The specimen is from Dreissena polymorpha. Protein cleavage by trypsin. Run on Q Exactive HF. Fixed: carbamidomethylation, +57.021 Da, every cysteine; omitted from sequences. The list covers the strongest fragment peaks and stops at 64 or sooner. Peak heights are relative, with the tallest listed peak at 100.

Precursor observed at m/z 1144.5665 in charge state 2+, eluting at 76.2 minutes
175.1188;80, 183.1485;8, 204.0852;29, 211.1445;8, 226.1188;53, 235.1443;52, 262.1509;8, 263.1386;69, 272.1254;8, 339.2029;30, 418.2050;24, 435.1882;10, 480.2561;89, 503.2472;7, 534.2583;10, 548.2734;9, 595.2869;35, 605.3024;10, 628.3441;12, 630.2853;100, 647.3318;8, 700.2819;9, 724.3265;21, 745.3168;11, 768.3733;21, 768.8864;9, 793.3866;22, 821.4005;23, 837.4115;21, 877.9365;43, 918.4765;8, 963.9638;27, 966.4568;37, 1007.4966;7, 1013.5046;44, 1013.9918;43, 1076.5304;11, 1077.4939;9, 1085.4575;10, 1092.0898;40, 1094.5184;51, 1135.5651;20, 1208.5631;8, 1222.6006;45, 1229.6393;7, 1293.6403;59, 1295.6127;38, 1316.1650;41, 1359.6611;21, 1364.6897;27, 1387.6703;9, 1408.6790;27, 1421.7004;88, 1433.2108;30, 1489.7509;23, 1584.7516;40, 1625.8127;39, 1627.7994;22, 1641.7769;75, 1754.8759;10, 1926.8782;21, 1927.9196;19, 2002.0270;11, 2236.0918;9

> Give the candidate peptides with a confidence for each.
VYVGDLGYGAAKQELEDAFSR
Confidence: 99%
Close rivals: none

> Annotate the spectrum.
- y4, 480.2561
- y13, 1421.7004
- y1, 175.1188
- y15, 1641.7769
- b2, 263.1386
- y11, 1293.6403
- a2, 235.1443
- y9, 1094.5184
- y10, 1222.6006
- y19++, 1013.5046
- y16++, 877.9365
- b19++, 1013.9918
- y14, 1584.7516
- y8, 966.4568
- y5, 595.2869
- y18++, 963.9638
- y12, 1364.6897
- y15++, 821.4005
- y7, 837.4115
- y6, 724.3265
- precursor-H2O++, 1135.5651
- int. YVGD, 435.1882
- b5, 534.2583
- y16, 1754.8759
- y9-NH3, 1077.4939
- y2, 262.1509
- b6, 647.3318
- int. VGD, 272.1254

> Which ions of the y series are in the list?
y1, y2, y4, y5, y6, y7, y8, y9, y10, y11, y12, y13, y14, y15, y16, y18 and y19.

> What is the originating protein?
RRM domain-containing protein (DPMN_015125, A0A9D4NC80), residues 10 to 30.

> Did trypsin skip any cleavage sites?
The peptide has 1, after K12.